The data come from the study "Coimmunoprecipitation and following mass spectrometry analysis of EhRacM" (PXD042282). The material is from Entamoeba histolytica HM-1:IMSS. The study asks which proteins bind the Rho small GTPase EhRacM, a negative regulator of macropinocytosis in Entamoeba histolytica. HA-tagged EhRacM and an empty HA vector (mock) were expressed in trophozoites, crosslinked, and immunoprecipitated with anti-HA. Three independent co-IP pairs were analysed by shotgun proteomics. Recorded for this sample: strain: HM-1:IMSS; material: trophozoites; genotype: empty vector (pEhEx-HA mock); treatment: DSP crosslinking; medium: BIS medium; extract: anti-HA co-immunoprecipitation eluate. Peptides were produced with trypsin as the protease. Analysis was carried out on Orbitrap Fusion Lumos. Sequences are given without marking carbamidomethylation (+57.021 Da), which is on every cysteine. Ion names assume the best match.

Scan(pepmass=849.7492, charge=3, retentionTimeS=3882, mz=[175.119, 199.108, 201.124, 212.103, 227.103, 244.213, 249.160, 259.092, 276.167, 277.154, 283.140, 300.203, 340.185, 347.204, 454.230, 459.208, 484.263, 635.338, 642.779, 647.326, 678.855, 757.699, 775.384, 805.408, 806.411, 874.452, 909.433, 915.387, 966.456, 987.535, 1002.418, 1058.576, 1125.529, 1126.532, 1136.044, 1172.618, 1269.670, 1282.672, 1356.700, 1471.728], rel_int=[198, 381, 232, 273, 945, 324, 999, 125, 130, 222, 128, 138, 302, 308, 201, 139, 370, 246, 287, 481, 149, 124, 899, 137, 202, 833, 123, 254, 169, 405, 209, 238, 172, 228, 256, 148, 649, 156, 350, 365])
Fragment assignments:
- y1, 175.119
- y2, 276.167
- y3, 347.204
- y4, 484.263
- y5, 647.326
- y6, 775.384
- y7, 874.452
- y8, 987.535
- y9, 1058.576
- y10, 1172.618
- y11, 1269.670
- y11 2+, 635.338
- y12, 1356.700
- y12 2+, 678.855
- y13, 1471.728
- y16 2+, 909.433
- y17 2+, 966.456
- y20 2+, 1136.044
- y20 3+, 757.699
- b2, 277.154
- a2, 249.160
- int(PE-CO), 199.108
- int(PN), 212.103
- int(PE), 227.103
- int(PNA), 283.140
- int(LPE), 340.185
- int(PEIN), 454.230
Call: YLPEINSCVDSPNALVQYHATR - 0.99
Elemental formula: C111H171N31O36S
Theoretical neutral mass: 2546.2224 Da
Share of listed intensity explained: 79%
Bonds covered: 16 of 21
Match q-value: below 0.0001
Source protein: Coatomer subunit gamma (EHI_012500, A0A8U0WP21)
Location: 174-195
Protein's organism: Entamoeba histolytica
Observed mass: 2546.226 Da